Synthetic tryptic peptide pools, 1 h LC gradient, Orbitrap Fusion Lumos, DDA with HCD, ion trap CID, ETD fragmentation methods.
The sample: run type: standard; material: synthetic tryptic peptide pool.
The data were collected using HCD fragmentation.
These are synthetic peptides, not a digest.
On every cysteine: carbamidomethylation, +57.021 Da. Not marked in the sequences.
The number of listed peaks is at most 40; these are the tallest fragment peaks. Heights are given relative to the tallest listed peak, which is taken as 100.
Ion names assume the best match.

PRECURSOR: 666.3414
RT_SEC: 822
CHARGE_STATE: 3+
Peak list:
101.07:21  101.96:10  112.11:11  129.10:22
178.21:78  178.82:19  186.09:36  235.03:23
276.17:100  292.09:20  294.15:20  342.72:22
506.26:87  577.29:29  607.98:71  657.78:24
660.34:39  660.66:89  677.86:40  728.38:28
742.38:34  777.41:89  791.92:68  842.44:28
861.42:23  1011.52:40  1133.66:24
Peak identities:
y2	276.17
y4	506.26
y5	577.29
y7	777.41
y9	1011.52
y12 2+	677.86
y13 2+	728.38
y15 2+	842.44
b2	186.09
b16 2+	861.42
precursor-H2O 3+	660.34
precursor-NH3 3+	660.66
imm. Q	101.07
Candidate: GQQVETKSQPHSLATETR (firm, 99%)
PTMs: none
Precursor error: +2.5 ppm
Termini: one end was not made by the enzyme
Residues whose order the peaks leave open: G1-Q2, V4-E5, K7-Q9, P10-H11, S12-L13, T15-E16, T17-R18